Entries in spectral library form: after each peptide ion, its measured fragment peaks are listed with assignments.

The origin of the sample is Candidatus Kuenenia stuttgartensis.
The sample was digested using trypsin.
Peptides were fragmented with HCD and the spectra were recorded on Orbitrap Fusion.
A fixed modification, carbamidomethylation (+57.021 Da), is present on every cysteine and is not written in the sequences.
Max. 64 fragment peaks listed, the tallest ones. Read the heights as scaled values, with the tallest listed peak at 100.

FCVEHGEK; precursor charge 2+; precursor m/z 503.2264
#1 120.082	100 "imm(F)"
#2 123.211	8
#3 129.103	45 "y1-H2O"
#4 130.087	10 "y1-NH3"
#5 133.044	16 "imm(C(cam))"
#6 139.094	7
#7 147.114	21 "y1"
#8 148.371	7
#9 158.246	7
#10 160.044	14
#11 165.103	55
#12 169.347	10
#13 169.469	8
#14 178.054	57
#15 181.659	9
#16 181.692	7
#17 181.779	7
#18 181.882	8
#19 185.166	22
#20 187.043	55
#21 191.119	9
#22 195.400	7
#23 210.026	14
#24 210.829	8
#25 213.088	29
#26 227.916	9
#27 231.099	17
#28 232.113	10
#29 247.305	8
#30 247.445	8
#31 260.198	10
#32 280.113	10 "a2"
#33 291.081	11
#34 294.354	8
#35 299.063	32
#36 308.108	28 "b2"
#37 323.059	8
#38 324.132	10 "int EHG"
#39 333.178	21 "y3"
#40 366.179	8 "int VEH"
#41 396.702	10
#42 415.039	9
#43 429.694	25 "y7++"
#44 439.247	9
#45 442.250	8
#46 442.741	11
#47 451.255	32
#48 470.239	34 "y4"
#49 488.237	12
#50 552.244	8
#51 581.272	10 "y5-H2O"
#52 587.307	9
#53 599.281	27 "y5"
#54 613.260	8
#55 631.363	13
#56 632.365	14
#57 686.375	8
#58 698.351	78 "y6"
#59 712.275	9
#60 771.422	7
#61 773.409	16
#62 791.394	10
#63 792.397	15
#64 858.382	50 "y7"
ID confidence: 99%